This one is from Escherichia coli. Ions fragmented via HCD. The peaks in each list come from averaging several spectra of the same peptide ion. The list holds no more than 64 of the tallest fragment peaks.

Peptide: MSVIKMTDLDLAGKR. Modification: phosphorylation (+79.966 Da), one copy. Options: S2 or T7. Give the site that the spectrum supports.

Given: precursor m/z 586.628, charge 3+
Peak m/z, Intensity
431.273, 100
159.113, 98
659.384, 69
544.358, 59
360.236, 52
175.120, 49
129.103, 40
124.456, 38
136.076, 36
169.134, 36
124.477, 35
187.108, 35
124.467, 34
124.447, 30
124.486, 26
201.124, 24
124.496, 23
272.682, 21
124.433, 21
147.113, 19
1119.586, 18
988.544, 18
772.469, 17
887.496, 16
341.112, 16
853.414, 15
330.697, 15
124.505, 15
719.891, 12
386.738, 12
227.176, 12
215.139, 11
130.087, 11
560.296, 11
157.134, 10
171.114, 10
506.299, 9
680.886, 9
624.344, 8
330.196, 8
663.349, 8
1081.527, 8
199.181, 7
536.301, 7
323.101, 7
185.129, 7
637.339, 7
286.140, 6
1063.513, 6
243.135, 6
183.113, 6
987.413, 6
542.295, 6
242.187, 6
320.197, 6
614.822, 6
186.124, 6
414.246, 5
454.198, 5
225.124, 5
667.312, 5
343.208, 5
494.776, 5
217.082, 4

Localization to S2 is in line with y(10)(2+) at 560.296, y(9) at 988.544 and y(10) at 1119.586; localization to T7 is not. Localized to S2: MS(+79.97)VIKMTDLDLAGKR.

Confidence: 99%
Interpreted peaks:
| m/z | ion |
|---|---|
| 175.120 | y(1) |
| 360.236 | y(3) |
| 431.273 | y(4) |
| 544.358 | y(5) |
| 272.682 | y(5)(2+) |
| 659.384 | y(6) |
| 330.196 | y(6)(2+) |
| 772.469 | y(7) |
| 386.738 | y(7)(2+) |
| 887.496 | y(8) |
| 988.544 | y(9) |
| 494.776 | y(9)(2+) |
| 1119.586 | y(10) |
| 560.296 | y(10)(2+) |
| 624.344 | y(11)(2+) |
| 680.886 | y(12)(2+) |
| 343.208 | y(3)-NH3 |
| 414.246 | y(4)-NH3 |